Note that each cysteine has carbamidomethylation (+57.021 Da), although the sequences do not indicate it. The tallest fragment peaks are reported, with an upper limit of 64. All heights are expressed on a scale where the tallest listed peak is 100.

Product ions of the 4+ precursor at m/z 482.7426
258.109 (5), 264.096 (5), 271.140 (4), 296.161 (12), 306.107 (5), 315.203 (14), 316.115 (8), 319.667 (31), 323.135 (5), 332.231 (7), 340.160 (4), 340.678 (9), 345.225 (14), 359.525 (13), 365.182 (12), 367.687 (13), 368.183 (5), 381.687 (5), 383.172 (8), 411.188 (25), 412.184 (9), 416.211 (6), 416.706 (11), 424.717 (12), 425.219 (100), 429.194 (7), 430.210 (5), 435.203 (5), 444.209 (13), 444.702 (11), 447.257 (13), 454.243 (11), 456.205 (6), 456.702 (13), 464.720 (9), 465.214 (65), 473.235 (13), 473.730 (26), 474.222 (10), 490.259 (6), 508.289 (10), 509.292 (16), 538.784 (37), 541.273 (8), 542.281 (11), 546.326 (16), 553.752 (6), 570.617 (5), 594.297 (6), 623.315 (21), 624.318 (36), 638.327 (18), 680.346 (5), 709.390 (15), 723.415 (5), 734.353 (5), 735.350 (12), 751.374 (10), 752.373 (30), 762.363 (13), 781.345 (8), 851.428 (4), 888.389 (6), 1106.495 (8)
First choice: FACSTKPAGADIYVDGKK [90%]
Modifications: only the fixed ones; Elemental formula: C85H134N22O27S; Theoretical neutral mass: 1926.9509 Da; Bond coverage: 6 of 17; Precursor neutral mass: 1926.941 Da; Residues the ladder does not order: A2-D11, G16-K18
Assignments: 546.326 y5, 709.390 y6, 315.203 y3-NH3, 447.257 y4, 1106.495 b11, 332.231 y3, 594.297 y17(3+), 553.752 b11(2+)
Likely also present: NPQDYLGR (2+, m/z 481.74): 340.160 b3, 345.225 y3, 508.289 y4, 623.315 y5, 751.374 y6

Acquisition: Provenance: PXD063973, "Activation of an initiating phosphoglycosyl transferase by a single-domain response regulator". Source organism: Myxococcus xanthus DK 1622. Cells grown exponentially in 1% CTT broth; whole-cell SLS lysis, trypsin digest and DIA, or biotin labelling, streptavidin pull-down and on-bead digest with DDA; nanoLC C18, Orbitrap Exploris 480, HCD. Sample details: strain: DK1622 background; material: cells. The protein sample was treated with trypsin for digestion. These are HCD spectra acquired on Orbitrap Exploris 480.